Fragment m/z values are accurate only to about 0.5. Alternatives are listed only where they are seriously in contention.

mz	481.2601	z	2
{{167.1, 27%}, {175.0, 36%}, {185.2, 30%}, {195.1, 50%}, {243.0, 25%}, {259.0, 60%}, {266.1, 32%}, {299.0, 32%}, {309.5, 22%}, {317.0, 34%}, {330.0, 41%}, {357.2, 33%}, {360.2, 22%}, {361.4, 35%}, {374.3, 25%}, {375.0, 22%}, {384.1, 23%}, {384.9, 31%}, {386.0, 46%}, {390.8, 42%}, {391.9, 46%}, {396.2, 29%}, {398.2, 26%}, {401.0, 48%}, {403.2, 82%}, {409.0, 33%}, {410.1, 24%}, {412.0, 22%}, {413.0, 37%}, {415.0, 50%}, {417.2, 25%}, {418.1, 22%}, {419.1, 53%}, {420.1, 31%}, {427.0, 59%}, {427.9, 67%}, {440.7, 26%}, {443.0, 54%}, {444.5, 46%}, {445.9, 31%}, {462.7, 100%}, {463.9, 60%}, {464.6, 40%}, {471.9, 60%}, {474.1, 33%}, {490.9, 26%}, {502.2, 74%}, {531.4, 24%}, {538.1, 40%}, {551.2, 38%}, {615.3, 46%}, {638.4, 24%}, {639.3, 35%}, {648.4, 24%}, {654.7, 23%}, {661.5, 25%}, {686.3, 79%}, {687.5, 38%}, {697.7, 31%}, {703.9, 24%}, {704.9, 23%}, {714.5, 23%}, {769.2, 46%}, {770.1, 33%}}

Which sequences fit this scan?
QM[Oxidation]ALVLDR (0.99)

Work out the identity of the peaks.
m/z 175.0: y1
m/z 403.2: y3
m/z 417.2: y7++
m/z 502.2: y4
m/z 615.3: y5
m/z 686.3: y6

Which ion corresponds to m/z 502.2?
Ion: y4. m/z: 502.2. Corresponds to the last 4 residues (VLDR), charge 1+.

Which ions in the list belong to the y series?
y1, y3, y4, y5, y6 and y7.